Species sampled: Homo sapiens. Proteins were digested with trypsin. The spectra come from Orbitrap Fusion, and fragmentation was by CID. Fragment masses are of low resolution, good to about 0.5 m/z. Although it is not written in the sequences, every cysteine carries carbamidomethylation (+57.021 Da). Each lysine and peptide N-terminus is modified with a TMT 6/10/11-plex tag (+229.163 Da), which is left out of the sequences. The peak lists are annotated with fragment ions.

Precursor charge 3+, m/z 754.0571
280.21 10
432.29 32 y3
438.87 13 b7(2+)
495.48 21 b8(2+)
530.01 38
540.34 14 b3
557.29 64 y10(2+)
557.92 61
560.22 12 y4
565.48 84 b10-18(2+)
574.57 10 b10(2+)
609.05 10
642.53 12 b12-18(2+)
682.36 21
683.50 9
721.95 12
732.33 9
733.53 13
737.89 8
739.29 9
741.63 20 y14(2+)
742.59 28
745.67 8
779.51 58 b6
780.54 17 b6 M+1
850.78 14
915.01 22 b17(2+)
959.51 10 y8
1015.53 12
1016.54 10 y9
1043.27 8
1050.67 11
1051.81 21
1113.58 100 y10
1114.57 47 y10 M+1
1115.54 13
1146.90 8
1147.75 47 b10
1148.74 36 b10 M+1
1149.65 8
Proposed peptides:
* NPVPAAPLSAPGPCAAQPCR (confidence 90%)
Mods: only the fixed ones
Mass error: +1.7 ppm
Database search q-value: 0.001
Protein: Delta and Notch-like epidermal growth factor-related receptor (DNER, Q8NFT8)
Measured neutral mass: 2259.149 Da
Termini: one end was not made by the enzyme
Residues whose order the peaks leave open: N1-V3, P4-A6, S9-A10, P13-A16, P18-R20